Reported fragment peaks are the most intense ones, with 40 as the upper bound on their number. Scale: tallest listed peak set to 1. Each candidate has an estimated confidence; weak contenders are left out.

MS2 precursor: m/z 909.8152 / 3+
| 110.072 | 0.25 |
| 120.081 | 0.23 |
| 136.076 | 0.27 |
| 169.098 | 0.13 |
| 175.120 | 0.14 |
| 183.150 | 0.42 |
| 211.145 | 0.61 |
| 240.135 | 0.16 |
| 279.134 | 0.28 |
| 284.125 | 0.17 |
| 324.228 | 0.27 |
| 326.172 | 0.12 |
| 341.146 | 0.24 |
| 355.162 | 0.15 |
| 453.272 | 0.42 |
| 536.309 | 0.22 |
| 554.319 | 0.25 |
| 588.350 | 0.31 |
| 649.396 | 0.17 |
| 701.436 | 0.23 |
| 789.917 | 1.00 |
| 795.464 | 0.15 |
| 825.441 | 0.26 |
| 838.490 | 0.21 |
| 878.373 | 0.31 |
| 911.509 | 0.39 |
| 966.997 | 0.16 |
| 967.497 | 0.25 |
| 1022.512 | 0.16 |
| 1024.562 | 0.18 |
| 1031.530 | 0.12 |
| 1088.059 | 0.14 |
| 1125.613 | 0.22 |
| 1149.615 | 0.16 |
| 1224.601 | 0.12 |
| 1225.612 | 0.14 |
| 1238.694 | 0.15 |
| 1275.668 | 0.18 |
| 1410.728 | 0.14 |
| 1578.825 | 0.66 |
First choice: PLLETLQDPAAPAGDLTDAHLSLVNR
Match probability: 0.99
Modified residues: none; Molecular formula: C119H195N33O40; Backbone bonds with an ion: 15 of 25; Organism: Gallus gallus
Peak assignments: 175.12 is y1, 588.35 is y5, 701.44 is y6, 838.49 is y7, 1024.56 is y9, 1125.61 is y10, 1238.69 is y11, 1410.73 is y13, 1578.83 is y15, 789.92 is y15++, 825.44 is y16++, 967.00 is y19++, 211.15 is b2, 324.23 is b3, 453.27 is b4, 554.32 is b5, 795.46 is b7, 1149.62 is b11, 1022.51 is y20-NH3++, 536.31 is b5-H2O, 649.40 is b6-H2O, 183.15 is a2, 169.10 is internal-PA, 240.14 is internal-PAA, 284.13 is internal-DPA, 341.15 is internal-QDP, 355.16 is internal-DPAA, 110.07 is immonium H, 967.50 is y19++ 13C

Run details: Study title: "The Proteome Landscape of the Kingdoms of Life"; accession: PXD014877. The proteins had been digested by trypsin. Mass spectrometer: Q Exactive. Fragmentation method: HCD.